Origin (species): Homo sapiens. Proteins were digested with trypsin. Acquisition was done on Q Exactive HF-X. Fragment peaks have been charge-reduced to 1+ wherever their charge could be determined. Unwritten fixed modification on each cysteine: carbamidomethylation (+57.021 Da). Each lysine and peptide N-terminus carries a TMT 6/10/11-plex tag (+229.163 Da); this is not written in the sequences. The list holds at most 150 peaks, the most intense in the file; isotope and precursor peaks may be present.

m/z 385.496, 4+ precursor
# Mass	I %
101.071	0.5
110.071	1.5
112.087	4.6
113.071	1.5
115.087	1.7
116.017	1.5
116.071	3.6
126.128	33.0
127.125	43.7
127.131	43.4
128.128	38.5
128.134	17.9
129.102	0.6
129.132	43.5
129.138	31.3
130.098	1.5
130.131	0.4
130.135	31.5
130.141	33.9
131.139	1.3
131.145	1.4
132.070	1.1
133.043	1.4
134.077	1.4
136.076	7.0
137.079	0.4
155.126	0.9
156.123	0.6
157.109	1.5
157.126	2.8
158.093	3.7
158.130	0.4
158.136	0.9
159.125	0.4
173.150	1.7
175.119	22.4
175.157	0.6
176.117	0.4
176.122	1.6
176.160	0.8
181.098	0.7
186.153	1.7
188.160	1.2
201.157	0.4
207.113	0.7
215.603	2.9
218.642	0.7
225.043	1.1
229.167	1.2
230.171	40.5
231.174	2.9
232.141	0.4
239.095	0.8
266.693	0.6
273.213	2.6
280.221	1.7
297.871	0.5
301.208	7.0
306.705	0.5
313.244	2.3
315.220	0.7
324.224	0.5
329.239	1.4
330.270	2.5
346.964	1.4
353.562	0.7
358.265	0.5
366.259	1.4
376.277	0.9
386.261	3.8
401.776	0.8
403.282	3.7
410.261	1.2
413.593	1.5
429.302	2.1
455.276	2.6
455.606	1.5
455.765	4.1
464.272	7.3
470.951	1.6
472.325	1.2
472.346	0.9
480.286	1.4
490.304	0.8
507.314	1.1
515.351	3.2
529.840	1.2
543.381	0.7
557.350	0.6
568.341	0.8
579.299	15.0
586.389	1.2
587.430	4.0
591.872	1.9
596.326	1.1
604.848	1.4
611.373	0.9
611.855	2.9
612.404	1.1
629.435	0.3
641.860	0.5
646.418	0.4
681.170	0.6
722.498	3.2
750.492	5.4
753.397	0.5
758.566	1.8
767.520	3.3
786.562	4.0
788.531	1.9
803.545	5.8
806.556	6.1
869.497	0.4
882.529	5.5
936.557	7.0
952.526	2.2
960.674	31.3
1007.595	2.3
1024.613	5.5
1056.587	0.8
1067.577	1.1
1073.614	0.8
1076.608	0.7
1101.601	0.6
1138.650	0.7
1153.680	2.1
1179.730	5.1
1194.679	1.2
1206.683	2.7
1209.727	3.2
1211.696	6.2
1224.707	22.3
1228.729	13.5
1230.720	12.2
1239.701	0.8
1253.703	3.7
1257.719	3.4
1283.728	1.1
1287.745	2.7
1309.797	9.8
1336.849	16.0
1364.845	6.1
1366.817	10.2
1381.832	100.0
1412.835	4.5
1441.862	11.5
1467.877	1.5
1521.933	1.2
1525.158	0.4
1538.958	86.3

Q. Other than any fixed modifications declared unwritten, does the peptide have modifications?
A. No, there is none to report.

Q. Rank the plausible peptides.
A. AYDKAKR
Est. probability: 99%
Competing matches: none close

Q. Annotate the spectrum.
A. 112.087: immonium R-NH3 | 126.128: reporter ion | 127.125: reporter ion | 127.131: reporter ion | 128.128: reporter ion | 128.134: reporter ion | 129.132: reporter ion | 129.138: reporter ion | 130.131: reporter ion | 130.135: reporter ion | 130.141: reporter ion | 131.139: reporter ion | 131.145: reporter ion | 136.076: immonium Y | 137.079: immonium Y+i | 157.109: y1-H2O | 158.093: y1-NH3 | 175.119: y1 | 176.122: y1+i | 230.171: whole tag | 231.174: whole tag+i | 266.693: y2^2 | 273.213: a1 | 301.208: b1 | 413.593: y6^3 | 464.272: b2 | 472.325: y4-NH3^2 | 515.351: y2-NH3 | 529.840: y5-NH3^2 | 579.299: b3 | 586.389: y3-NH3 | 611.373: y6-NH3^2 | 786.562: internal KAK | 936.557: b4 | 960.674: y4 | 1007.595: b5 | 1364.845: b6 | 1538.958: precursor

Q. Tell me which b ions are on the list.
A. b1, b2, b3, b4, b5 and b6.

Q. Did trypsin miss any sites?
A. 2, after K4 and K6.